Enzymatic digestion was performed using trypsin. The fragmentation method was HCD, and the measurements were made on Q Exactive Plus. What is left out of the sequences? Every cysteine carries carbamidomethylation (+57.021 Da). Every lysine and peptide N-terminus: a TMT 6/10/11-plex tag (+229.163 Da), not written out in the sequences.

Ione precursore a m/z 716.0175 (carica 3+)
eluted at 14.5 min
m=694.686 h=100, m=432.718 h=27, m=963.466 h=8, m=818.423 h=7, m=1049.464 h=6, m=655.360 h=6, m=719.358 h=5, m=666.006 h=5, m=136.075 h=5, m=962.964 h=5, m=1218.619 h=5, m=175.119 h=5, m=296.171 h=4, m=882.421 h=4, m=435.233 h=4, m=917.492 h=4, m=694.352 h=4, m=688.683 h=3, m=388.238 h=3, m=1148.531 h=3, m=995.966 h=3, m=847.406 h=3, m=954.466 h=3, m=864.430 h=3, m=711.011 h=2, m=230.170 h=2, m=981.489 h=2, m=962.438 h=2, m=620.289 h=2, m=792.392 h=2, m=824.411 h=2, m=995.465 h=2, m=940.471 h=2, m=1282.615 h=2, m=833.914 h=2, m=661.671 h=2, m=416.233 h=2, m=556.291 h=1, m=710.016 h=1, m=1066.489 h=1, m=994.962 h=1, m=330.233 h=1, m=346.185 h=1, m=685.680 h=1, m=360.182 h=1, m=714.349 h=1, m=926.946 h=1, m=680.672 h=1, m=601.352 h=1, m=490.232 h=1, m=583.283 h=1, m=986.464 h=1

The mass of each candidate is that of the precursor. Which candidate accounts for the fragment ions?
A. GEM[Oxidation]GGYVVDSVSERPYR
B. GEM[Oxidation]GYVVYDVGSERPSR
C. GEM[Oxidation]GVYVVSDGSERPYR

The answer is C, GEM[Oxidation]GVYVVSDGSERPYR. Counting the matched b and y ions gives 7 for A, 8 for B and 17 for C.

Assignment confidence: confident
Assigned peaks: 175.119 (y1), 435.233 (y3), 296.171 (y4++), 864.430 (y7), 432.718 (y7++), 490.232 (y8++), 1066.489 (y9), 583.283 (y10++), 714.349 (y12++), 792.392 (y14++), 416.233 (b2), 620.289 (b4), 719.358 (b5), 882.421 (b6), 981.489 (b7), 1282.615 (b10), 986.464 (b16++), 847.406 (y7-NH3), 962.438 (y8-NH3), 1049.464 (y9-NH3), 1148.531 (y10-NH3), 556.291 (b4-CH4SO), 655.360 (b5-CH4SO), 818.423 (b6-CH4SO), 917.492 (b7-CH4SO), 1218.619 (b10-CH4SO), 388.238 (a2), 694.686 (parent-CH4SO+++), 710.016 (parent-H2O+++), 136.075 (Y immonium), 230.170 (whole tag)